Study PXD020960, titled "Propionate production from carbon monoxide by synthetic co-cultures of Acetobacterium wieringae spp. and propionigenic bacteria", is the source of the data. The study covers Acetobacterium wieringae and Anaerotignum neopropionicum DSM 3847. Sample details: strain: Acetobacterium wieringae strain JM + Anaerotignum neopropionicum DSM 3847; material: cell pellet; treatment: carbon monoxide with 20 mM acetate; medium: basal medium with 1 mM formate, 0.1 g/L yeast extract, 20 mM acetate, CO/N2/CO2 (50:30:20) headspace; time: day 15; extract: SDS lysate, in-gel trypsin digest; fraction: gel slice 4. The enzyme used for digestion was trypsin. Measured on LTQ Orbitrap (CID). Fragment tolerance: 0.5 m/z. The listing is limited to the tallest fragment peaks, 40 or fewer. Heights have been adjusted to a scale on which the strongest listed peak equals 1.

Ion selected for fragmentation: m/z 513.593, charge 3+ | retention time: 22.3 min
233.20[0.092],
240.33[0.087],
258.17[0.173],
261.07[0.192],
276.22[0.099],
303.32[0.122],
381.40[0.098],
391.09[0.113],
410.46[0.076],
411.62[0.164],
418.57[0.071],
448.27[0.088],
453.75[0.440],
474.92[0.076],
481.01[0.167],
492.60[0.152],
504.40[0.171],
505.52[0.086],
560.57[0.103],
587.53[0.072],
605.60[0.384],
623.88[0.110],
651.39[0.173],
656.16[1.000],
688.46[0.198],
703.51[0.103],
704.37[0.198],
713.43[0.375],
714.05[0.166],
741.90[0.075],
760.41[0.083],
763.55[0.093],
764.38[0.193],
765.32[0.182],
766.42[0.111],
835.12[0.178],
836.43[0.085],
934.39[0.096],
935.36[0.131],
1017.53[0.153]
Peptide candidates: {"IDYKEEGVTIDEK": "99%"}
Calculated mass: 1537.7512 Da
Explained intensity: 48%
Bonds covered: 8 of 12
Observed mass: 1537.757 Da
Order not fixed by the main ion series: Y3-E6, E12-K13
Peak annotations: 276.22 (y2); 391.09 (y3); 504.40 (y4); 605.60 (y5); 303.32 (y5^2); 704.37 (y6); 381.40 (y7^2); 656.16 (y11^2); 713.43 (y12^2); 418.57 (b7^2); 934.39 (b8); 258.17 (y2-H2O); 587.53 (y5-H2O); 760.41 (b6-H2O); 1017.53 (b9-H2O)